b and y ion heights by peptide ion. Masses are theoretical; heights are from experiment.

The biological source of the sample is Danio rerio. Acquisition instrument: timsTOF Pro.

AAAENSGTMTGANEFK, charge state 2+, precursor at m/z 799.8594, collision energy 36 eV
214.119/198 (b3)
294.181/172 (y2)
343.161/328 (b4)
423.224/500 (y3)
457.204/259 (b5)
537.267/431 (y4)
544.236/198 (b6)
601.258/422 (b7)
608.304/354 (y5)
665.325/1000 (y6)
702.305/466 (b8)
766.373/552 (y7)
833.346/431 (b9)
897.413/319 (y8)
934.393/198 (b10)
991.415/388 (b11)
998.461/328 (y9)
1055.483/621 (y10)
1062.452/362 (b12)
1142.515/103 (y11)
1176.495/664 (b13)
1256.558/78 (y12)

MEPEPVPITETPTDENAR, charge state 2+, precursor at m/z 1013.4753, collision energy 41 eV
261.090/534 (b2)
358.143/409 (b3)
360.199/500 (y3)
487.186/477 (b4)
489.242/500 (y4)
584.238/295 (b5)
604.269/114 (y5)
683.307/1000 (b6)
802.369/1000 (y7)
893.444/625 (b8)
994.491/102 (b9)
1032.459/591 (y9)
1133.507/409 (y10)
1343.644/261 (y12)

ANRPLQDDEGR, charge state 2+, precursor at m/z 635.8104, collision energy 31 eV
232.140/443 (y2)
342.188/918 (b3)
361.183/787 (y3)
476.210/574 (y4)
591.237/377 (y5)
680.384/426 (b6)
719.295/344 (y6)
795.411/164 (b7)
910.438/1000 (b8)
929.432/656 (y8)
1039.480/492 (b9)
1096.502/148 (b10)

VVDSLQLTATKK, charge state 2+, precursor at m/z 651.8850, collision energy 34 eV
199.144/92 (b2)
275.208/157 (y2)
314.171/328 (b3)
376.255/487 (y3)
401.203/473 (b4)
447.293/692 (y4)
514.287/252 (b5)
548.340/835 (y5)
642.346/286 (b6)
661.424/975 (y6)
755.430/146 (b7)
789.483/1000 (y7)
856.477/25 (b8)
902.567/423 (y8)
927.515/56 (b9)
989.599/552 (y9)
1028.562/25 (b10)
1104.626/344 (y10)
1156.657/143 (b11)
1203.694/165 (y11)

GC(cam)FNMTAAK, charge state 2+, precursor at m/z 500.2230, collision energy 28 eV
218.059/102 (b2)
218.150/163 (y2)
289.187/145 (y3)
365.128/111 (b3)
390.235/723 (y4)
479.171/117 (b4)
521.275/220 (y5)
610.211/33 (b5)
635.318/626 (y6)
711.259/126 (b6)
782.296/63 (b7)
782.387/1000 (y7)

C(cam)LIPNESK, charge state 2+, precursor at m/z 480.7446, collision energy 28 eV
234.145/266 (y2)
274.122/430 (b2)
363.187/177 (y3)
387.206/190 (b3)
477.230/196 (y4)
484.259/57 (b4)
574.283/1000 (y5)
598.302/158 (b5)
687.367/190 (y6)

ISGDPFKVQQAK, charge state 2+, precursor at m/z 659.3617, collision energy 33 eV
218.150/312 (y2)
258.145/222 (b3)
346.208/403 (y3)
373.172/722 (b4)
470.225/264 (b5)
474.267/632 (y4)
573.336/979 (y5)
617.293/236 (b6)
701.430/347 (y6)
745.388/278 (b7)
844.456/125 (b8)
848.499/1000 (y7)
945.552/278 (y8)
972.515/153 (b9)
1060.579/167 (y9)
1100.573/243 (b10)
1117.600/146 (y10)
1171.611/146 (b11)
1204.632/76 (y11)

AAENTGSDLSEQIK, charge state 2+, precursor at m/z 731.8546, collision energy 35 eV
260.197/216 (y2)
272.124/902 (b3)
386.167/451 (b4)
388.255/1000 (y3)
487.215/490 (b5)
517.298/392 (y4)
544.236/804 (b6)
604.330/392 (y5)
631.268/745 (b7)
717.414/784 (y6)
832.441/686 (y7)
919.473/588 (y8)
946.411/196 (b10)
976.495/392 (y9)
1077.542/373 (y10)
1191.585/549 (y11)